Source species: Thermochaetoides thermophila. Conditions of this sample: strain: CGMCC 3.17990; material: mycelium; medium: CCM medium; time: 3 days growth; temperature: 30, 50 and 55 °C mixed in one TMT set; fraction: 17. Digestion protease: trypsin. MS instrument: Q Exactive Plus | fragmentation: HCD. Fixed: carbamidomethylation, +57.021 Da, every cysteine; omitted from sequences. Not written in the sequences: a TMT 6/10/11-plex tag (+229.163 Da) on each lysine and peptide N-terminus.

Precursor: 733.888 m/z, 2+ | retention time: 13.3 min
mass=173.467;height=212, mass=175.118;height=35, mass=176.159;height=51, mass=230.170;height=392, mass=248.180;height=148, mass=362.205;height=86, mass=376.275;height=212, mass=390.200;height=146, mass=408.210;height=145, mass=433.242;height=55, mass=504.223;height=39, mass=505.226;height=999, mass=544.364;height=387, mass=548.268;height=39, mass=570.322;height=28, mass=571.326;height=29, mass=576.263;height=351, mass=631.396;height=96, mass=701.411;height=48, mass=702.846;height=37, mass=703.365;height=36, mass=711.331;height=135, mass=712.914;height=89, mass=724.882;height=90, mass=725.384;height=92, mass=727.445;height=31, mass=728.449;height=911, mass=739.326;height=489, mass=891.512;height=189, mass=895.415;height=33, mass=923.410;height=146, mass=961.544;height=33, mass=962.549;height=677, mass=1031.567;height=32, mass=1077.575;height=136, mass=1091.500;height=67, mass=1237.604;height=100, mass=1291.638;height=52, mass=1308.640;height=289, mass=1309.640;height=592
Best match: CN[Deamidated]AYPSPAK
Reliability: firm
Other possibilities: none
Calculated mass: 1465.7641 Da | Intensity explained: 73% | Backbone bonds with an ion: 7 of 8 | Source protein: lytic cellulose monooxygenase (C4-dehydrogenating) (CTHT_0022130, G0S408) | Protein positions: 57-65
Assigned peaks:
- y1 +K, 376.275
- y3 +PA, 544.364
- y4 +S, 631.396
- y5 +P, 728.449
- y6 +Y, 891.512
- y7 +A, 962.549
- y8 +N[Deamidated], 1077.575
- b1 +C, 390.200
- b2 +N[Deamidated], 505.226
- b3 +A, 576.263
- b4 +Y, 739.326
- b6 +PS, 923.410
- b8 +PA, 1091.500
- a1, 362.205
- a3, 548.268
- a4, 711.331
- a6, 895.415
- precursor-H2O++, 724.882
- intact tag, 230.170
- precursor-H2O++ M+1, 725.384